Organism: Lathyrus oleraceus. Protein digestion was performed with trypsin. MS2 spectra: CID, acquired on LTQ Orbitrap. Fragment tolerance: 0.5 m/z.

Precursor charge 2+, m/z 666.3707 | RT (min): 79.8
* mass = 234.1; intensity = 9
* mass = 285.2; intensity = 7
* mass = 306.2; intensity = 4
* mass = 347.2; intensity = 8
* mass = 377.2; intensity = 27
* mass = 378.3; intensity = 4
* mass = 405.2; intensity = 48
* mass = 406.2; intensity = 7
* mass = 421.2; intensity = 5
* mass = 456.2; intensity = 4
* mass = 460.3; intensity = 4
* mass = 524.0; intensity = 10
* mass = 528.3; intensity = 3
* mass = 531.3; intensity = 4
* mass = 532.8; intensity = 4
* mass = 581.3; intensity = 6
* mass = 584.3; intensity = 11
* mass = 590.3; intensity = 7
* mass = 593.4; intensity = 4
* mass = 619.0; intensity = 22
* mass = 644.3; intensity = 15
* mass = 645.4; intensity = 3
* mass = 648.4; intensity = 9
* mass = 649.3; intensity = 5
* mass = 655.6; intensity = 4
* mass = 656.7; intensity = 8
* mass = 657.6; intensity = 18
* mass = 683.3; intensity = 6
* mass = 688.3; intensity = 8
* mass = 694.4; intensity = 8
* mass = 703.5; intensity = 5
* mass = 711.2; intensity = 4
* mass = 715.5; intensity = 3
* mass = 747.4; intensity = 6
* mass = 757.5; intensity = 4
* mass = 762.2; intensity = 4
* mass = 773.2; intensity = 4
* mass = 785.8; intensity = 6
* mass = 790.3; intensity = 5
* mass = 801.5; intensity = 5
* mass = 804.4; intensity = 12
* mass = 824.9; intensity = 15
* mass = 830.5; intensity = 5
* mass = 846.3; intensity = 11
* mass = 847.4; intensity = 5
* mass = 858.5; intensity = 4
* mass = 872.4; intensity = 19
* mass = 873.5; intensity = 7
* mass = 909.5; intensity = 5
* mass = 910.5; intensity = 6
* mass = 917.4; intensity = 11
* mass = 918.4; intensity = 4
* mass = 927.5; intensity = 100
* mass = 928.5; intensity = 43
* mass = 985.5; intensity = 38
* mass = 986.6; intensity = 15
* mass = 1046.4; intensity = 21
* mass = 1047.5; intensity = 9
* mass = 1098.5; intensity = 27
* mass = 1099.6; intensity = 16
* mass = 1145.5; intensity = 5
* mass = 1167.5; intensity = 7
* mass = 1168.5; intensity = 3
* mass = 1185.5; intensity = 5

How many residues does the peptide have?
13 amino acid residues.

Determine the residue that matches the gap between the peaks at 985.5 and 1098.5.
The distance between the peaks is 113.0, which fits the residue mass of leucine or isoleucine (L/I), 113.1.

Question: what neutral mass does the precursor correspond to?
1330.727 Da, where the mass equals 2 times (m/z − 1.00728).

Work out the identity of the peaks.
927.5: y9+ | 405.2: b4+ | 928.5: y9+ M+1 | 985.5: b10+ | 1098.5: b11+ | 377.2: a4+ | 872.4: b9+ | 657.6: p-H2O++ | 1099.6: b11+ M+1 | 986.6: b10+ M+1 | 644.3: y6+ | 524.0: y10-H2O++ | 234.1: y2+ | 688.3: b7+ | 347.2: y3+ | 1167.5: b12-H2O+ | 406.2: b4+ M+1 | 873.5: b9+ M+1 | 910.5: y9-NH3+ | 801.5: b8+ | 830.5: y8+ | 1185.5: b12+ | 909.5: y9-H2O+ | 532.8: y10++ | 460.3: y4+ | 531.3: y5+ | 645.4: y6+ M+1

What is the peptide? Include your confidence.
{"(-17.03)-QGVHPGELAIISK": "99%"}